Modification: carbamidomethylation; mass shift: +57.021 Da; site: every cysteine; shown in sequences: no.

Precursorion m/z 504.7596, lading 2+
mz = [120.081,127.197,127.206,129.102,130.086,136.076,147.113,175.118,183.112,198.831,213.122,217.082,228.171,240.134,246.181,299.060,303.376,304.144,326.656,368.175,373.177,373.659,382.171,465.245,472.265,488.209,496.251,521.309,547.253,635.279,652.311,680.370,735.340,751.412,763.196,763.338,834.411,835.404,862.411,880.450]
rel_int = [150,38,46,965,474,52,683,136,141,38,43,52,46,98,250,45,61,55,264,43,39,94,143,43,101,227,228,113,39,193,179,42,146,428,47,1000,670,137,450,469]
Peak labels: 120.08 immonium F; 129.10 y1-H2O; 130.09 y1-NH3; 147.11 y1; 217.08 b2; 228.17 y2-H2O; 246.18 y2; 373.66 b6-NH3++; 382.17 b6++; 488.21 b4; 496.25 p-NH3++; 521.31 y4; 635.28 b5; 735.34 a6; 763.34 b6; 834.41 a7; 862.41 b7
Match: SERDFQVK
Certainty: 99%
Lower-ranked matches: none in contention
Formula: C43H69N13O15
Monoisotopic mass: 1007.5036 Da
Backbone bonds with an ion: 5 of 7
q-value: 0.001
Source protein: Toxin PsTX-60B (PTX60B, A0A2B4SPE9)
Position in protein: 56-63
Protein's organism: Stylophora pistillata
Neutral mass: 1007.505 Da
Cleavage: one end was not made by the enzyme
Residues whose order the peaks leave open: S1-E2, R3-D4

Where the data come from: Digestion was done with trypsin. Fragmentation technique: HCD.